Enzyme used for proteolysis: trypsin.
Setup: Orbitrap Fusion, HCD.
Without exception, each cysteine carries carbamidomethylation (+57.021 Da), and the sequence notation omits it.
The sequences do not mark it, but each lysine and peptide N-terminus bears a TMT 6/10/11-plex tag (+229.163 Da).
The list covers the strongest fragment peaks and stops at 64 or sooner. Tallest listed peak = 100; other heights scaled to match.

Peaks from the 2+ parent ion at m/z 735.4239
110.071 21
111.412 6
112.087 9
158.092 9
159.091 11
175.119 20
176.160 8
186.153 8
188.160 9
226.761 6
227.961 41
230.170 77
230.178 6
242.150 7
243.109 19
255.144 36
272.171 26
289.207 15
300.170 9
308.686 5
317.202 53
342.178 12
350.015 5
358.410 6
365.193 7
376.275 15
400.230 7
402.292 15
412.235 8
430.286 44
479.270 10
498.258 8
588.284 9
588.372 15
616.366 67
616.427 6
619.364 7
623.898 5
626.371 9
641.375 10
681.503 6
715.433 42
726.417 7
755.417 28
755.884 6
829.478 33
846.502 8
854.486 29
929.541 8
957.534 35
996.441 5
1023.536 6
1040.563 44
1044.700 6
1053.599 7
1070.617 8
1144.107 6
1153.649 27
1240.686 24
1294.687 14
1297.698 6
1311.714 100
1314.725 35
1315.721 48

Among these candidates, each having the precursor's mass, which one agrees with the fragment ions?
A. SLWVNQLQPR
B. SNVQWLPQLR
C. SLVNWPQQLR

The peptide is SLWVNQLQPR (A).

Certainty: almost certain, 99%
Identified fragments:
m/z 230.17: tag ion
m/z 616.37: b3
m/z 317.20: b1
m/z 430.29: b2
m/z 1040.56: y8
m/z 715.43: b4
m/z 255.14: y2-NH3
m/z 957.53: b6
m/z 829.48: b5
m/z 854.49: y7
m/z 755.42: y6
m/z 1153.65: y9
m/z 272.17: y2
m/z 175.12: y1
m/z 243.11: internal NQ
m/z 588.37: a3
m/z 402.29: a2
m/z 289.21: a1
m/z 342.18: internal VNQ
m/z 159.09: imm W
m/z 641.38: y5
m/z 158.09: y1-NH3
m/z 300.17: internal LW
m/z 112.09: imm R-NH3
m/z 1070.62: b7
m/z 929.54: a6
m/z 400.23: y3
m/z 242.15: internal QL
m/z 1053.60: b7-NH3
m/z 726.42: prec-H2O++
m/z 1023.54: y8-NH3